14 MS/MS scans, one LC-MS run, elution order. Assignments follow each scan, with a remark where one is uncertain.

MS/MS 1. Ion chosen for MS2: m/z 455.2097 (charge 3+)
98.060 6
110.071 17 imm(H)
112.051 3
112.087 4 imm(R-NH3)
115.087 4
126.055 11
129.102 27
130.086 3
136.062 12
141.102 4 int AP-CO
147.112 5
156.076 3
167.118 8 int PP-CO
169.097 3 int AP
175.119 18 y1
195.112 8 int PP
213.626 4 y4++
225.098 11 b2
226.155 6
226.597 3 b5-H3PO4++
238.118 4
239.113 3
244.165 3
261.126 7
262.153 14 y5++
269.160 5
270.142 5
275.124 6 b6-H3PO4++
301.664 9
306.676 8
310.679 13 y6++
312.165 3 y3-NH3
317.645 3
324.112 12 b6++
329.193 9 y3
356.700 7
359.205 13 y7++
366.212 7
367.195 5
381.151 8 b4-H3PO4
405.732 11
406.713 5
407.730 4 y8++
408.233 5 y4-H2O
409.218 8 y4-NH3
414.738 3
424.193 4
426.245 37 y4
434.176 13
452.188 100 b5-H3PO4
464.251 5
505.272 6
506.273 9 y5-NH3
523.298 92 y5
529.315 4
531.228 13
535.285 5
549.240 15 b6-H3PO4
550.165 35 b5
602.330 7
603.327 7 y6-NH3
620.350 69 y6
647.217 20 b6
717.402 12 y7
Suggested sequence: HSSS[+79.9663]APPPPPPGR [uncertain]; else HSS[+79.9663]SAPPPPPPGR [uncertain]
These differ only in where the modification sits.

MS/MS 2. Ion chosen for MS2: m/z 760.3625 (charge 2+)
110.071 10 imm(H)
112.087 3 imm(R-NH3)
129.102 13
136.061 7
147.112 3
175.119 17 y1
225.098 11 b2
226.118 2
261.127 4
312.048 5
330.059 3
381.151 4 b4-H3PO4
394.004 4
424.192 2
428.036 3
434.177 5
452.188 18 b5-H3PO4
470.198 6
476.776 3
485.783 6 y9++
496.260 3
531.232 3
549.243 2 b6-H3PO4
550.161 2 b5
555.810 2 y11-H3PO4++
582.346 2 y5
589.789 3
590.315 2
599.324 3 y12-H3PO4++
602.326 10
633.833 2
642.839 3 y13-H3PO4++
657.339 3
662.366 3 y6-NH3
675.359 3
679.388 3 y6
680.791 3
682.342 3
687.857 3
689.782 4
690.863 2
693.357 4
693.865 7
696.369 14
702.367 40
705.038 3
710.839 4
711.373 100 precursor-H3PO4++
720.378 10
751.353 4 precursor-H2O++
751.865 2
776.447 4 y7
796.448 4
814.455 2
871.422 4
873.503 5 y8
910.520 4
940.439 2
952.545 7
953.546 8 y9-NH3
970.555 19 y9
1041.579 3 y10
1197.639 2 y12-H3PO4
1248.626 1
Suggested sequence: HSSS[+79.9663]APPPPPPGRR [probable]; else HSS[+79.9663]SAPPPPPPGRR [outside chance]
These differ only in where the modification sits.

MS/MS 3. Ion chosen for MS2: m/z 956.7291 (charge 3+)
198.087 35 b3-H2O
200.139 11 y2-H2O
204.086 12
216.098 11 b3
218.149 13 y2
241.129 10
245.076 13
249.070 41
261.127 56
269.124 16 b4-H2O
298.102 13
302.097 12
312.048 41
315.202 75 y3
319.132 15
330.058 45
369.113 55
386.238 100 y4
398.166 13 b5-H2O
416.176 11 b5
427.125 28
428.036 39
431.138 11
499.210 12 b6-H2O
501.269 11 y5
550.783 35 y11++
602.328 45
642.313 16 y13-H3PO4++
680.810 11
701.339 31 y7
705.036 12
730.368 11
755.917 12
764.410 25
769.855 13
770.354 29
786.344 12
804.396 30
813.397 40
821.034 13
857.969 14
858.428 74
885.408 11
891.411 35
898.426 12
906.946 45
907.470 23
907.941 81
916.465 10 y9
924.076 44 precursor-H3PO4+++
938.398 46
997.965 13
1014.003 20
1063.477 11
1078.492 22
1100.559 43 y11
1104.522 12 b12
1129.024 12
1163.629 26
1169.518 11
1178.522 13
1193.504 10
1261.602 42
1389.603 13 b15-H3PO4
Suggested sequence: AGSAETESATKAS[+79.9663]TDNS[+79.9663]PSSKAEDAPAK [uncertain]; else AGSAETESATKAST[+79.9663]DNS[+79.9663]PSSKAEDAPAK [outside chance]; else AGSAETES[+79.9663]ATKASTDNS[+79.9663]PSSKAEDAPAK [outside chance]; else AGSAETESAT[+79.9663]KASTDNS[+79.9663]PSSKAEDAPAK [outside chance]
These differ only in where the modification sits.

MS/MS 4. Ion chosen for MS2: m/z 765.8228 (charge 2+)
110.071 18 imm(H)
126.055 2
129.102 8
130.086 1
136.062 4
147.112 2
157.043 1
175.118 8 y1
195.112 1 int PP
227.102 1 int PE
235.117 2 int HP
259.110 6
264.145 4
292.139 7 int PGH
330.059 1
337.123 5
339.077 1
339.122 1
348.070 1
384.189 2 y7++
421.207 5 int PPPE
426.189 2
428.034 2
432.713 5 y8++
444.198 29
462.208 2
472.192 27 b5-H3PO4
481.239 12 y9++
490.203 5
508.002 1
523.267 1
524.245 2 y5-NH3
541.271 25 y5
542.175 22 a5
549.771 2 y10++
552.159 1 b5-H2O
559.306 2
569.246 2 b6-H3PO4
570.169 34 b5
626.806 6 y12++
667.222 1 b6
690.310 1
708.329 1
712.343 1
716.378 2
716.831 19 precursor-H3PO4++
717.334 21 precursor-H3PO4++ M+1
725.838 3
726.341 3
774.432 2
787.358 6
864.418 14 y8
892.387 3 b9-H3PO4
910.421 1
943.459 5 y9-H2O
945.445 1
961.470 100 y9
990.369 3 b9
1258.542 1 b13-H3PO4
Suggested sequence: [-17.0265]-QS[+79.9663]PGHPPPEPGPDR [secure]

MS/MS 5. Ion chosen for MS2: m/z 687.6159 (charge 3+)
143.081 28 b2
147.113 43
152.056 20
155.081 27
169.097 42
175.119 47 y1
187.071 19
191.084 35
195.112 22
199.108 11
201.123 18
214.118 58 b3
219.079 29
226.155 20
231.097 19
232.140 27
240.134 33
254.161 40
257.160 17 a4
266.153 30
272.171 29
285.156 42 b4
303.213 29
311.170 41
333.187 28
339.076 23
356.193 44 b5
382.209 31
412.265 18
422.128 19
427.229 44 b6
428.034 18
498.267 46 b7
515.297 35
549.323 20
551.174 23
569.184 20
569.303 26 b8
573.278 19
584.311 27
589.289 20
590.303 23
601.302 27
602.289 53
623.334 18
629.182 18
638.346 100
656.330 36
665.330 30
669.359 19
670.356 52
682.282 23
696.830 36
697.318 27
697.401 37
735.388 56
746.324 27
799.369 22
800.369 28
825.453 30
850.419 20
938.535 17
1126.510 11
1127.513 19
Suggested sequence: AAAAAAAAQM[+15.9949]HAKNGGGS[+79.9663]SS[+79.9663]R [uncertain]; else AAAAAAAAQM[+15.9949]HAKNGGGS[+79.9663]S[+79.9663]SR [outside chance]; else AAAAAAAAQM[+15.9949]HAKNGGGSS[+79.9663]S[+79.9663]R [outside chance]
These differ only in where the modification sits.

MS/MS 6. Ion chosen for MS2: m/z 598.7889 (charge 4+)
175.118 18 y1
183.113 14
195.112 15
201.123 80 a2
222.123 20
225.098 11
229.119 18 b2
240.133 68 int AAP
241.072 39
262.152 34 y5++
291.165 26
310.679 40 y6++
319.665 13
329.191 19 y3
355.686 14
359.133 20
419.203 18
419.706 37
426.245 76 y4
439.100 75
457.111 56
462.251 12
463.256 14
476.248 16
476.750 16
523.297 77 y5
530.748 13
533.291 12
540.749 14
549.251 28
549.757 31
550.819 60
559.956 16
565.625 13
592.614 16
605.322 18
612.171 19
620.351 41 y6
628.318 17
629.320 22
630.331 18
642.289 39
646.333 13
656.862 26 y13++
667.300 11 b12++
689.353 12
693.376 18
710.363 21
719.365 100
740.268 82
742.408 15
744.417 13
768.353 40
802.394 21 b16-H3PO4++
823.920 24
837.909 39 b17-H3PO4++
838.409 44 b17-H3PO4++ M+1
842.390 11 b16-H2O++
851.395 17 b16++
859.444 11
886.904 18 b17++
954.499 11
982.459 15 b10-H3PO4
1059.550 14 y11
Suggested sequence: DLEAAGAERS[+79.9663]PRPEAAAPPPGPR [probable]

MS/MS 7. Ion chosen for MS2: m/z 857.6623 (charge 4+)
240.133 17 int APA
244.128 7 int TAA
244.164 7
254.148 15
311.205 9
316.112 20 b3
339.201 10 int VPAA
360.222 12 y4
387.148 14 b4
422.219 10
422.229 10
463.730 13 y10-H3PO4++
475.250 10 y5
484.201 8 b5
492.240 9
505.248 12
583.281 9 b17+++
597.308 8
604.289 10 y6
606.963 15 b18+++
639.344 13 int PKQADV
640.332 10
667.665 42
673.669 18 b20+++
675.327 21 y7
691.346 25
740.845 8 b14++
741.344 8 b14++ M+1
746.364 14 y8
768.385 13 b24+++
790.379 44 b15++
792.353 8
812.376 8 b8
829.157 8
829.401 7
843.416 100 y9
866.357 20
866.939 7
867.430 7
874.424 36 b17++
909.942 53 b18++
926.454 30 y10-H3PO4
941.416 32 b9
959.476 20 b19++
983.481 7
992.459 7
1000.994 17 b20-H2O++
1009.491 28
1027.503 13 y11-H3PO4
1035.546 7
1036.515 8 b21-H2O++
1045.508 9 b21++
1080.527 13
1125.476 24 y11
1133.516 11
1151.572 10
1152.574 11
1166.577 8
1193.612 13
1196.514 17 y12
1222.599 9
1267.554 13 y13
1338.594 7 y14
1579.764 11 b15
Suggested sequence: AEDAPAKEEPKQADVPAAVTAAAATT[+79.9663]PAAEDAAAK [secure]

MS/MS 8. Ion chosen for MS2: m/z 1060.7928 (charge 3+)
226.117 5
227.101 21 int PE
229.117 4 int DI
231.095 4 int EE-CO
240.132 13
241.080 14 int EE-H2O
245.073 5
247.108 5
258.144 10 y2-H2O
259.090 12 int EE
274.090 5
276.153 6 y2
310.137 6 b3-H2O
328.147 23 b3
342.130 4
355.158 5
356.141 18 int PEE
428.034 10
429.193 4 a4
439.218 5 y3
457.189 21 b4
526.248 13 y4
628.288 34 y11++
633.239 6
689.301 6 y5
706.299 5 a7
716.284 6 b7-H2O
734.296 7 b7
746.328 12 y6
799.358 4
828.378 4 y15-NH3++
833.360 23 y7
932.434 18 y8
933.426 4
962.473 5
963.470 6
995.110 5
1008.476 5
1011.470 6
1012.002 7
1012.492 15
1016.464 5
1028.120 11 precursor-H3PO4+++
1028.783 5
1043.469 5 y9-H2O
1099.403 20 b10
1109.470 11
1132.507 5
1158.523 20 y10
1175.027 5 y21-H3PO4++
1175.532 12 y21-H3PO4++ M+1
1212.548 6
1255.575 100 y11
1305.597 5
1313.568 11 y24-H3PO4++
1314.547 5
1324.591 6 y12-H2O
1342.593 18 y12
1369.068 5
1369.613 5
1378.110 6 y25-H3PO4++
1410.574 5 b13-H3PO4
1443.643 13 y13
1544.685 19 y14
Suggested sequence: TPEEGGYSYDIS[+79.9663]EKTTSPPEVSGYSYEK [favoured]; else TPEEGGYS[+79.9663]YDISEKTTSPPEVSGYSYEK [outside chance]
These differ only in where the modification sits.

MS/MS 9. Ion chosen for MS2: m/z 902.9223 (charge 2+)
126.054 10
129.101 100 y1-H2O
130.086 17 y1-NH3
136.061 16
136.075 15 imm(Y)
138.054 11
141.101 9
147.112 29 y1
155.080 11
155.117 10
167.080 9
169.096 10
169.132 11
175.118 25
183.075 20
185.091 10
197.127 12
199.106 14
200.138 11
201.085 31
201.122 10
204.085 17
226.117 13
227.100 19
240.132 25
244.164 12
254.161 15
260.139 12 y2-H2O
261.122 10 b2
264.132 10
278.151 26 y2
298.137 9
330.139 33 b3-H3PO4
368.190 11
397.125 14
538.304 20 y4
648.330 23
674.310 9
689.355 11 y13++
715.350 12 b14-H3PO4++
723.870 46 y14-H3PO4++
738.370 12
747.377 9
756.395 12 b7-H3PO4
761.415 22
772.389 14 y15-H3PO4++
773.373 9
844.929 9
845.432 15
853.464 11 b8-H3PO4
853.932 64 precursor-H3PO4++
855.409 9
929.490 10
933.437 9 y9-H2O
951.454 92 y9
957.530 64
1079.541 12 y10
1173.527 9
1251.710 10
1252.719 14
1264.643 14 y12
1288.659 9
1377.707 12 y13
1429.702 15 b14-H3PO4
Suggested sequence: YPS[+79.9663]LGQKPGGSDFLMK [secure]

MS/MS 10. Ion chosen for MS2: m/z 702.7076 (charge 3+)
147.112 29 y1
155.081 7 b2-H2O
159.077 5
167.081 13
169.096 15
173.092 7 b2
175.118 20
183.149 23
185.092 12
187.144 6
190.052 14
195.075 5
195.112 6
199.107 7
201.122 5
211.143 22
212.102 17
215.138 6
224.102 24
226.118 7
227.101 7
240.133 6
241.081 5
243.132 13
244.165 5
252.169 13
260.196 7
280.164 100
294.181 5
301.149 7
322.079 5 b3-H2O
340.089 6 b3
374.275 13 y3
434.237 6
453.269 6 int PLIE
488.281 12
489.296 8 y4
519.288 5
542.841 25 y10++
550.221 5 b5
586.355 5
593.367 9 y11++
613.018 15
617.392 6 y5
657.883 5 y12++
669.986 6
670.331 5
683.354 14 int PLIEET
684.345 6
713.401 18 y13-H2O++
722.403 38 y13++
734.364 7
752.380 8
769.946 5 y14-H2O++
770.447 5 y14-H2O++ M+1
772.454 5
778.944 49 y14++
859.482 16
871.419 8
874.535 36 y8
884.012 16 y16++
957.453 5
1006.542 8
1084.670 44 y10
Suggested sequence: ATS[+79.9663]PLIEETPIGSIKDKVK [probable]

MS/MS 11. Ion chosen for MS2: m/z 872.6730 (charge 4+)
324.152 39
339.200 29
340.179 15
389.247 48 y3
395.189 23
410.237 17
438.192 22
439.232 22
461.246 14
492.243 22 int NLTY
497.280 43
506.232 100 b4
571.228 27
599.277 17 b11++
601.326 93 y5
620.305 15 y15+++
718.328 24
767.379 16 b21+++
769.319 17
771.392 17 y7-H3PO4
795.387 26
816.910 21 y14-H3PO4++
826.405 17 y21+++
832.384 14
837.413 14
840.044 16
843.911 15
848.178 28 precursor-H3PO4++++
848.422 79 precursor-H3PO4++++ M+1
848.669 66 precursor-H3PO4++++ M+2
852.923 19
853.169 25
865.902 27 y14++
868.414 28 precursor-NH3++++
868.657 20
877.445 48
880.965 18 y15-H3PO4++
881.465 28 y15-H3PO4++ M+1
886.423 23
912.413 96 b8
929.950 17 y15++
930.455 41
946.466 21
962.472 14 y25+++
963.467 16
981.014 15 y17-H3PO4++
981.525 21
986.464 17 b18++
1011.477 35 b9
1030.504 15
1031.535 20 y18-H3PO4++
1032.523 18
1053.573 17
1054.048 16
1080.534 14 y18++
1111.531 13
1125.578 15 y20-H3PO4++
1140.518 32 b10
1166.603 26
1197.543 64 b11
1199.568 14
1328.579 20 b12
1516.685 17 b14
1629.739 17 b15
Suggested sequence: [+42.0106]-SYGRPPPDVEGMTSLKVDNLTYRTS[+79.9663]PDTLR [probable]; else [+42.0106]-SYGRPPPDVEGMTSLKVDNLTYRT[+79.9663]SPDTLR [outside chance]
These differ only in where the modification sits.

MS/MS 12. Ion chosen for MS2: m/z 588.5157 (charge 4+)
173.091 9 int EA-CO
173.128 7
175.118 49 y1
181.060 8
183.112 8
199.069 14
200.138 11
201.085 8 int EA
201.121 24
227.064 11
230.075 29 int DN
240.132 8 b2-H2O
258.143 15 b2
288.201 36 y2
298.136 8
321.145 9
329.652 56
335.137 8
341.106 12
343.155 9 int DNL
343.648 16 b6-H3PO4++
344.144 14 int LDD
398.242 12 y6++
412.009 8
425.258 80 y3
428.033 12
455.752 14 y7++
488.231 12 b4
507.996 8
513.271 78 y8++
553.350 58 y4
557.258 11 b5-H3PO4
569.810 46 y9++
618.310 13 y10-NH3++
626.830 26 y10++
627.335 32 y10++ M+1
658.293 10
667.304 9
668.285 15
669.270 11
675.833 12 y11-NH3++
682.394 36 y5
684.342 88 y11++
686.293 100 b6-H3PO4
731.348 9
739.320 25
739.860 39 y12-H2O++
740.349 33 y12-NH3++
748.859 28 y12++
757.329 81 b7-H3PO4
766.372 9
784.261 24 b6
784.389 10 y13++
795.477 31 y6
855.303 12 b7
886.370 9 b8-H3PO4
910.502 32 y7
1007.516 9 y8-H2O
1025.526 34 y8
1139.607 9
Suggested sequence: KETES[+79.9663]EAEDNLDDLEKHLR [probable]; else KET[+79.9663]ESEAEDNLDDLEKHLR [outside chance]
These differ only in where the modification sits.

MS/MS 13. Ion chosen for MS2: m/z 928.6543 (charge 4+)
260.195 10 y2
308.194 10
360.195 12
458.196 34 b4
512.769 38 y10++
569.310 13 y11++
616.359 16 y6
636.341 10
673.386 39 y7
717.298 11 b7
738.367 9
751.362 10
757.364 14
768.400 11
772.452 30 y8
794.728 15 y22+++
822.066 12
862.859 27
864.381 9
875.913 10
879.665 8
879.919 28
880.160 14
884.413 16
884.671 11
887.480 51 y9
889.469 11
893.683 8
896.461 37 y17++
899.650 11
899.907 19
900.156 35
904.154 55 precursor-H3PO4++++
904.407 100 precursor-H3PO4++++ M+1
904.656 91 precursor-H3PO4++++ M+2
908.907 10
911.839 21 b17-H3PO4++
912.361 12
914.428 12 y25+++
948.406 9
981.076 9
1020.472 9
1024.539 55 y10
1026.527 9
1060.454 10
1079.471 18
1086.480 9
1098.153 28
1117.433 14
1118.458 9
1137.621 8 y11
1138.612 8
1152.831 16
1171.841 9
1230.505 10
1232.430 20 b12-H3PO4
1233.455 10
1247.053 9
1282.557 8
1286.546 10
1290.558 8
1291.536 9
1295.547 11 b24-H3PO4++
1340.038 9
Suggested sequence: RGEDAGMS[+79.9663]SEDDGLPRS[+79.9663]PPEMSLLHDVGPGTTIK [uncertain]; else RGEDAGMSS[+79.9663]EDDGLPRS[+79.9663]PPEMSLLHDVGPGTTIK [outside chance]
These differ only in where the modification sits.

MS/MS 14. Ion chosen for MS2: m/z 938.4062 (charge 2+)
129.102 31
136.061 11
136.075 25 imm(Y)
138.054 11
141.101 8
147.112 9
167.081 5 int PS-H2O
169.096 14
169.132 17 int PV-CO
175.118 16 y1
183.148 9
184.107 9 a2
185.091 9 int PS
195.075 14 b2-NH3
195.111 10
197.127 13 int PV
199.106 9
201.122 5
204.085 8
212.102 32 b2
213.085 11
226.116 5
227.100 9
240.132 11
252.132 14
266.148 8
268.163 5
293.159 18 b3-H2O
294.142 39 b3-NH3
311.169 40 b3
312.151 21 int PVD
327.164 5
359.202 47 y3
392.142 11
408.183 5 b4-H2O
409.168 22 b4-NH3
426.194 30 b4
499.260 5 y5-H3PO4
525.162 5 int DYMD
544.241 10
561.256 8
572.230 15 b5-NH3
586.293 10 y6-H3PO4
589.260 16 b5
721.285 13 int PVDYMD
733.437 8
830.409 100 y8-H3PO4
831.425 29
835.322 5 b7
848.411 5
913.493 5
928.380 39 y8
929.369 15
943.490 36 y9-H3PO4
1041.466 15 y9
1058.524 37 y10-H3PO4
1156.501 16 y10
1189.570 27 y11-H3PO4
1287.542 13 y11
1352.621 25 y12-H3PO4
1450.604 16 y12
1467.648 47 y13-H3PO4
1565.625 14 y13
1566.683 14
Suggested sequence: NPVDYMDLPFSAS[+79.9663]PSR [probable]

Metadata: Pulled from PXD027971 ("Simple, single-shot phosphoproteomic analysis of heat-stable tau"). Organisms in this study: Macaca mulatta and Rattus norvegicus. Digestion: trypsin. The instrument in this experiment was Q Exactive.